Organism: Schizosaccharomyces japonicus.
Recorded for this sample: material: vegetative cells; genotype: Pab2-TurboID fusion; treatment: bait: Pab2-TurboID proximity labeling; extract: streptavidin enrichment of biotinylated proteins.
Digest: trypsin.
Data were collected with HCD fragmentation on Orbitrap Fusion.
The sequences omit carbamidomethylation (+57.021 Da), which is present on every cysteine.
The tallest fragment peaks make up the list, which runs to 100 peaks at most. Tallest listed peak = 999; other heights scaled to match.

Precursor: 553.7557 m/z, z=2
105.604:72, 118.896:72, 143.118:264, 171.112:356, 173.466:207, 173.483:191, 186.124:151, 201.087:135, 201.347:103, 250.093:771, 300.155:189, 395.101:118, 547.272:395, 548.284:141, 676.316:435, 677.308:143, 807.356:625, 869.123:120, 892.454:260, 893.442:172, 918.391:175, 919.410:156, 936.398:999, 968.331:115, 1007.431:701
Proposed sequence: VAEMEAEAEK, 0.99
Modifications: none
Chemical formula: C45H75N11O19S
Calculated mass: 1105.4961 Da
Backbone bonds with an ion: 5 of 9
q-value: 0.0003
Source protein: Poly(A) binding protein Pab2 (pab2, B6K794)
Position in protein: 24-33
Measured neutral mass: 1105.497 Da
Order not fixed by the main ion series: A6-K10
Fragment assignments: 547.272 (y(5)); 676.316 (y(6)); 807.356 (y(7)); 936.398 (y(8)); 1007.431 (y(9)); 171.112 (b(2)); 300.155 (b(3)); 918.391 (y(8)-H2O); 143.118 (a(2)); 201.087 (internal AE)